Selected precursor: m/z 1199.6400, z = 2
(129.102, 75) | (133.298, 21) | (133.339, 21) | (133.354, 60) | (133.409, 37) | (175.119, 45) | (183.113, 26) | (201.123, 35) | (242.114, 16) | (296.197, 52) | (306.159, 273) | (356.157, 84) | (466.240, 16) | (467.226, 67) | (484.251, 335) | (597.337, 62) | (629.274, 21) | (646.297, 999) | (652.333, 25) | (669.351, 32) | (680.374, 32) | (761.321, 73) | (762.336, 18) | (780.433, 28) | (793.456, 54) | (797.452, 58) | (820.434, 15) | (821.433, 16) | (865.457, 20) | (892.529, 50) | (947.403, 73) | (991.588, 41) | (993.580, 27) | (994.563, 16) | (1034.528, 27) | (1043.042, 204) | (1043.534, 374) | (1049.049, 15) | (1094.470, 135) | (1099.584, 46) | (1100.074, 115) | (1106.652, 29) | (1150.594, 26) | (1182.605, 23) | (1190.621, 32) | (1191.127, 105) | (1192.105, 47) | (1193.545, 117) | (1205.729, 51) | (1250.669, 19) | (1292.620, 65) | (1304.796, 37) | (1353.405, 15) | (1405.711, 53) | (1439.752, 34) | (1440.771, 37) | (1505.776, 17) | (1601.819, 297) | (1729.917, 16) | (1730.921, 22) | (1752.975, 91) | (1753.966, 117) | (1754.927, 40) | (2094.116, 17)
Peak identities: y1 +R at 175.119, y2 +M at 306.159, y5 +PQD at 646.297, y6 +D at 761.321, y7 +W at 947.403, y8 +F at 1094.470, y9 +V at 1193.545, y10 +V at 1292.620, y11 +L at 1405.711, y13 +PV at 1601.819, y14 +K at 1729.917, y14++ at 865.457, y18++ at 1043.042, y19++ +L at 1099.584, b2 +VT at 201.123, b7 at 669.351, b8 +K at 797.452, b10 +PV at 993.580, b11 +L at 1106.652, b12 +V at 1205.729, b13 +V at 1304.796, b16 +FWD at 1752.975, y5-NH3 at 629.274, y18-NH3++ at 1034.528, b2-H2O at 183.113, b3-H2O at 296.197, b7-NH3 at 652.333, b8-NH3 at 780.433, precursor-H2O++ at 1190.621, precursor-NH3++ at 1191.127, internal PSG at 242.114, internal PSGN at 356.157, internal PSGNK at 484.251, y18++ isotope at 1043.534, y14 isotope at 1730.921, b16 isotope at 1753.966
Putative peptide: VTLPSGNKPVLVVFWDPQDMR
Conf.: 0.99
Monoisotopic mass: 2397.2515 Da | Error: +5.8 ppm | Taxon: Akkermansia muciniphila | Order not fixed by the main ion series: V1-T2, P4-N7, P9-V10, P17-D19

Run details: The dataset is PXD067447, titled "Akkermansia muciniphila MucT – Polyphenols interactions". The material is from Akkermansia muciniphila ATCC BAA-835. Sample details: strain: MucT (ATCC BAA-835); material: cells; medium: basal medium; treatment: vehicle control; time: 12 h. Digestion enzyme: trypsin. Data were collected with HCD fragmentation on Orbitrap Exploris 480.